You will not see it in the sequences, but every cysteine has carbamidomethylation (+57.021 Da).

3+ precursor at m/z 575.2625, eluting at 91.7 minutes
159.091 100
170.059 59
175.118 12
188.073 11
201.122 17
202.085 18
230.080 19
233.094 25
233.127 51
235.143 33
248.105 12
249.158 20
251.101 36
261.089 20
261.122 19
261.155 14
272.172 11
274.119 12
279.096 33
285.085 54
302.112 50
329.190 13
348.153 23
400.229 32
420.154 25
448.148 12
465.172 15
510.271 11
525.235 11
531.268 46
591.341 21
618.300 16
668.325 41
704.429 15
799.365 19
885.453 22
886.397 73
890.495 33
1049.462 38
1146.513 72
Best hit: WDYLPYSMHMAGPR, confident, 99%
Modified residues: none | Chemical formula: C79H110N20O20S2 | Monoisotopic mass: 1722.7647 Da | Mass error: +0.6 ppm | Share of listed intensity explained: 61% | Backbone bonds with an ion: 12 of 13 | Precursor neutral mass: 1722.766 Da | Residues the ladder does not order: W1-D2
Annotation:
159.091 100 immonium W
170.059 59 unassigned
175.118 12 y1
188.073 11 unassigned
201.122 17 unassigned
202.085 18 unassigned
230.080 19 unassigned
233.094 25 unassigned
233.127 51 internal PY-CO
235.143 33 unassigned
248.105 12 unassigned
249.158 20 unassigned
251.101 36 internal YS
261.089 20 unassigned
261.122 19 internal PY
261.155 14 unassigned
272.172 11 y2
274.119 12 a2
279.096 33 internal DY
285.085 54 unassigned
302.112 50 b2
329.190 13 y3
348.153 23 internal PYS
400.229 32 y4
420.154 25 unassigned
448.148 12 unassigned
465.172 15 b3
510.271 11 unassigned
525.235 11 y9++
531.268 46 y5
591.341 21 unassigned
618.300 16 unassigned
668.325 41 y6
704.429 15 unassigned
799.365 19 y7
885.453 22 unassigned
886.397 73 y8
890.495 33 unassigned
1049.462 38 y9
1146.513 72 y10

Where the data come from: The proteins underwent trypsin digestion. The instrument was Q Exactive.